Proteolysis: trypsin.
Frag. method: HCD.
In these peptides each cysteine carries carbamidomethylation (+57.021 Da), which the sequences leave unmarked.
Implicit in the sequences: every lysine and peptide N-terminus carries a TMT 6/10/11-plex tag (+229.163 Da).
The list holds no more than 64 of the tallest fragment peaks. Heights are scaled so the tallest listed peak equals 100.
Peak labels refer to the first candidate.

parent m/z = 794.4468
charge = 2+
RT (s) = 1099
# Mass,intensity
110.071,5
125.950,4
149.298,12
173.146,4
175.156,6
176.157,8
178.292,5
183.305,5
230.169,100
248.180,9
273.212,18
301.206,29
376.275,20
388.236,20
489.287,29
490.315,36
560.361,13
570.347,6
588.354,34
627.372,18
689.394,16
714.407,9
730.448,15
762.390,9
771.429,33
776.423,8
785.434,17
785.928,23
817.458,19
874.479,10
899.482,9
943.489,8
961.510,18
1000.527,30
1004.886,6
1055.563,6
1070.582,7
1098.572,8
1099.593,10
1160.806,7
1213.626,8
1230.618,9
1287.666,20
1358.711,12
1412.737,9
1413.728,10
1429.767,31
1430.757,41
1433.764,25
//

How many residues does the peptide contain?
11 residues.

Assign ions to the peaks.
y1 +K: 376.275
y2 +N: 490.315
y3 +H: 627.372
y4 +S: 714.407
y5 +G: 771.429
y6 +Q: 899.482
y7 +T: 1000.527
y8 +V: 1099.593
y10 +ST: 1287.666
b1 +A: 301.206
b2 +S: 388.236
b3 +T: 489.287
b4 +V: 588.354
b5 +T: 689.394
b6 +Q: 817.458
b7 +G: 874.479
b8 +S: 961.510
b9 +H: 1098.572
b4-H2O: 570.347
b8-H2O: 943.489
a1: 273.212
a4: 560.361
p-H2O++: 785.434
p-NH3++: 785.928
immonium H: 110.071
cleaved tag: 230.169

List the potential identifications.
ASTVTQGSHNK, probability 0.99

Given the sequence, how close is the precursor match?
m/z calculated: 794.4464. Resulting error: +0.5 ppm.